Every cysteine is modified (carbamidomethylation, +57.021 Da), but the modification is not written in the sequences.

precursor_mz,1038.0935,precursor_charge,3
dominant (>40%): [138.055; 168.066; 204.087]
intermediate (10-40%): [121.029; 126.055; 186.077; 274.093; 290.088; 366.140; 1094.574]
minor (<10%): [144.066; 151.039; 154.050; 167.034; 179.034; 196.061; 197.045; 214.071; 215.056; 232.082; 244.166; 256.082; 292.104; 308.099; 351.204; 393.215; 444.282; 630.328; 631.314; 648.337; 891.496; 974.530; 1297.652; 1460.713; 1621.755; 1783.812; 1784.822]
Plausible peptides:
* YAN[Glycan:HexNAc4Hex5NeuAc1NeuGc1]VSLPK | very likely
Mods: an N-glycan of composition HexNAc4Hex5NeuAc1NeuGc1 on N3; Molecular formula: C125H202N16O74; Theoretical neutral mass: 3111.2535 Da; Mass error: +1.7 ppm; Bond coverage: 2 of 7; Taxon: Equus caballus; Observed mass: 3111.259 Da; Order taken from the database: Y1-V4, S5-L6, P7-K8
Peak labels: {"HexNAc fragment oxonium": 138.055, "HexNAc fragment oxonium": 144.066, "HexNAc-2H2O oxonium": 168.066, "HexNAc-H2O oxonium": 186.077, "HexNAc oxonium": 204.087, "y_2": 244.166, "NeuAc-H2O oxonium": 274.093, "NeuGc-H2O oxonium": 290.088, "NeuAc oxonium": 292.104, "NeuGc oxonium": 308.099, "HexHexNAc oxonium": 366.140, "y_4": 444.282, "b_6-H2O": 630.328, "b_6-NH3": 631.314, "b_6": 648.337, "Y0": 891.496, "Y1": 1094.574, "Y2": 1297.652, "Y4": 1621.755, "Y5": 1783.812, "Y5 isotope": 1784.822}

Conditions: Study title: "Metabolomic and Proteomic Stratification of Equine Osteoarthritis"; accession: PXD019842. Material from Equus caballus was analysed. Sample details: material: synovial fluid; extract: native (no depletion). Peptides were produced with trypsin as the protease. Which instrument? Q Exactive.